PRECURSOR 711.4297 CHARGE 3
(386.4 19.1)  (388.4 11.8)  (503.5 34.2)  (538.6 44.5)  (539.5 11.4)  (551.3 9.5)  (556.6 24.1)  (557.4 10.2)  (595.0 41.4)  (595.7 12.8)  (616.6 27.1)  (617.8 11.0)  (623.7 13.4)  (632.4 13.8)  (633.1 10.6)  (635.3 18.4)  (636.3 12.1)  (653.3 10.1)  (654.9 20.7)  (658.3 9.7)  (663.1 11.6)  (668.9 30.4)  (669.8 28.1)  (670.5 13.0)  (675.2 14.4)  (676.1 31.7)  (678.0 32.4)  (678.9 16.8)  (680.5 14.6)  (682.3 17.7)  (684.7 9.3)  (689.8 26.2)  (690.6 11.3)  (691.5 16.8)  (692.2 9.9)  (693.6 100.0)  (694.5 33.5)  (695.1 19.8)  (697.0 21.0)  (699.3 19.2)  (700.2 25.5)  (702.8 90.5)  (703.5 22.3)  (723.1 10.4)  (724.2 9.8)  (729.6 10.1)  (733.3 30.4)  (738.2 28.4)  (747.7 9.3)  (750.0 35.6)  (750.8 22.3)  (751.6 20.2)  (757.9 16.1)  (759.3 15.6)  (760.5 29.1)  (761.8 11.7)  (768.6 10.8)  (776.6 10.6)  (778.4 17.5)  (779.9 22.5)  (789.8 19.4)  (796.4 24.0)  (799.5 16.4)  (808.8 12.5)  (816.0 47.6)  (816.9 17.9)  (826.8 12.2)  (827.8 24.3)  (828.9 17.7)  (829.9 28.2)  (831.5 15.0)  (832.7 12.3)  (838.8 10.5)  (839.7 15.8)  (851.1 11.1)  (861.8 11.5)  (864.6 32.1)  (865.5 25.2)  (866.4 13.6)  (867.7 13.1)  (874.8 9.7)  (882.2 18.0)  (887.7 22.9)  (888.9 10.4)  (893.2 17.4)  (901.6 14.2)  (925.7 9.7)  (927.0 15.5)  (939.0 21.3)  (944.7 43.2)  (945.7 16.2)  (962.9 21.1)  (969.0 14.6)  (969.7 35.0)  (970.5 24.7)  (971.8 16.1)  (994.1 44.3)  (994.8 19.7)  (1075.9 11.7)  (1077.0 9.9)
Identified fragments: b16-H2O(2+) at 693.6 | b16(2+) at 702.8 | b12(2+) at 538.6 | b21(2+) at 994.1 | y9 at 944.7 | b13(2+) at 595.0 | y4 at 503.5 | y5 at 616.6 | y8 at 887.7 | b11 at 962.9 | y9 isotope at 945.7 | b17(2+) at 759.3 | b14(2+) at 623.7 | y3 at 388.4 | b12 at 1075.9 | y13(2+) at 663.1 | y5 isotope at 617.8 | y8 isotope at 888.9 | y6 at 729.6 | b12 isotope at 1077.0
First choice: TPLAVGIVGPGLIGGTLLDQLK - 0.90
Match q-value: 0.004; Measured neutral mass: 2131.267 Da; Stretches of unproven order: T1-G9, P10-G11, G15-T16, Q20-L21

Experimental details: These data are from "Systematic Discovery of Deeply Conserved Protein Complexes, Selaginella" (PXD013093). This sample is of Selaginella moellendorffii origin. The sample: run type: fraction series; material: green tissue; extract: native protein extract, size exclusion chromatography; fraction: SEC fraction 06. Peptides were generated by digestion with trypsin. Instrument | Orbitrap Fusion Lumos. Low-resolution MS/MS; allow 0.5 m/z on fragment masses.